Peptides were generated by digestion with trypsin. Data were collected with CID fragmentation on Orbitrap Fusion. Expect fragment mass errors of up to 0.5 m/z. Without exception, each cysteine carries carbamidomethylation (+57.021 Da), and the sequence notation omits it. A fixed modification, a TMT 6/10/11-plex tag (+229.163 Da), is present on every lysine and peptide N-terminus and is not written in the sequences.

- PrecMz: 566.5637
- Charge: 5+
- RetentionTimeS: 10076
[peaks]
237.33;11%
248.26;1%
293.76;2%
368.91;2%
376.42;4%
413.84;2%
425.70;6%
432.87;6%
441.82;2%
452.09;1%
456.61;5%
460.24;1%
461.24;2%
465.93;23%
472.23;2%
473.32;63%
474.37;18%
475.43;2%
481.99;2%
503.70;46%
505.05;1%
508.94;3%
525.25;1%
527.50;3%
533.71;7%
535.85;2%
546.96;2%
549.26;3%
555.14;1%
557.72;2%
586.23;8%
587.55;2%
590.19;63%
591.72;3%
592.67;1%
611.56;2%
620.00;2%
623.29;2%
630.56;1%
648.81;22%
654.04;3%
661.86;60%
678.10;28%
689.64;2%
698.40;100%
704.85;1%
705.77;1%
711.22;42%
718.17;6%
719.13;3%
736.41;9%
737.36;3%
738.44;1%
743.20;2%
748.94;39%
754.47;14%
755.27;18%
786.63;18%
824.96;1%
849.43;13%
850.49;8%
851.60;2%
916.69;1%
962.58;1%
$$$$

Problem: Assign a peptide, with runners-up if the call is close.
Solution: LLGRVTIAQGGVLPNIQAVLLPK
Certainty: 99%

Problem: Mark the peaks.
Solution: y2^2+ (237.33), y1 (376.42), y2 (473.32), y2 13C (474.37), b8^2+ (527.50), b10^2+ (620.00), b11^2+ (648.81), y10^2+ (661.86), b12^2+ (698.40), y11^2+ (718.17), b13^2+ (754.47)